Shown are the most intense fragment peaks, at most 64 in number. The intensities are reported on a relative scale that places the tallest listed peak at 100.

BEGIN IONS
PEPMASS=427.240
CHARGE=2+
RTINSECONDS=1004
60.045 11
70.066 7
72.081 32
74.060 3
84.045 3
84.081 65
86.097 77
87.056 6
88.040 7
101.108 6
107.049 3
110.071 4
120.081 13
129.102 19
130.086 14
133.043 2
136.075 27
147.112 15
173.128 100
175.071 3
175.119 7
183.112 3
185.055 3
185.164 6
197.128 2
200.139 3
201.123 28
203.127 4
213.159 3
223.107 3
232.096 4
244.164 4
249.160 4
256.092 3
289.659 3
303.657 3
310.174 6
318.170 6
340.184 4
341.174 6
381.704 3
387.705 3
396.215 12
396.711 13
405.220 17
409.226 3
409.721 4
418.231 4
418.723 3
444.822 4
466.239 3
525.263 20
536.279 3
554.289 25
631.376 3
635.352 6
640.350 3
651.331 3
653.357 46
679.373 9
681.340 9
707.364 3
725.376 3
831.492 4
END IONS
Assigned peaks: y1 +K (147.112); y2 +Y (310.174); y5 +QKS (653.357); b2 +VT (201.123); b6 (707.364); y1-H2O (129.102); y1-NH3 (130.086); y5-H2O (635.352); b2-H2O (183.112); a2 (173.128); a6 (679.373); precursor-H2O++ (418.231); precursor-NH3++ (418.723); imm S (60.045); imm V (72.081); imm T (74.060); imm Q-NH3 (84.045); imm K-NH3 (84.081); imm K (101.108); imm Y (136.075)
Best hit: VTQKSYK - 60%

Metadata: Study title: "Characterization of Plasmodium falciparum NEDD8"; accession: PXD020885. The sample analysed here came from Saccharomyces cerevisiae. Conditions of this sample: strain: BY4741; material: anti-HA immunoprecipitate of cell lysate; genotype: rub1 deletion expressing HA-tagged yeast Rub1; treatment: anti-HA immunoprecipitation; medium: YPD; extract: in-gel tryptic digest. Digestion protease: trypsin. Peptides were fragmented with HCD and the spectra were recorded on Q Exactive HF.